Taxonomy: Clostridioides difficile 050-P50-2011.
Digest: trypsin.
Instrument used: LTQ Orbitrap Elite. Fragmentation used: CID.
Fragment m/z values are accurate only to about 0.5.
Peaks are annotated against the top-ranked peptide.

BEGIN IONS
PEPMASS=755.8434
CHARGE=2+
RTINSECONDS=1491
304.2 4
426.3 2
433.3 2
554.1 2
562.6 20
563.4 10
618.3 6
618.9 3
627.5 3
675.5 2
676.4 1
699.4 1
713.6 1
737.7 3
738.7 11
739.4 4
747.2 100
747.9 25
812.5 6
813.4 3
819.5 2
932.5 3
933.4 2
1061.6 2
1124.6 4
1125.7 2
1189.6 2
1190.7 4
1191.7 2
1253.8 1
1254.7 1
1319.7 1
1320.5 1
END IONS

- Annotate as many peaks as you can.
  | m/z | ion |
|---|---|
| 304.2 | y2 |
| 433.3 | y3 |
| 675.5 | y5 |
| 812.5 | y6 |
| 1124.6 | y9 |
| 562.6 | y9^2+ |
| 627.5 | y10^2+ |
| 699.4 | b6 |
| 618.3 | y10-18^2+ |
| 932.5 | b8-17 |
| 1061.6 | b9-17 |
| 1189.6 | b10-18 |
| 1190.7 | b10-17 |
| 747.2 | precursor-18^2+ |
| 676.4 | y5 M+1 |
| 813.4 | y6 M+1 |
| 933.4 | b8-17 M+1 |
| 1125.7 | y9 M+1 |
| 1191.7 | b10-17 M+1 |

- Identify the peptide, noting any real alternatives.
  QEEPSQHIEEER
Probability: 99%
Other candidates: none found

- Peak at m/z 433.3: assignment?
  The signal at m/z 433.3 is annotated y3: the last 3 residues (EER), charge 1+.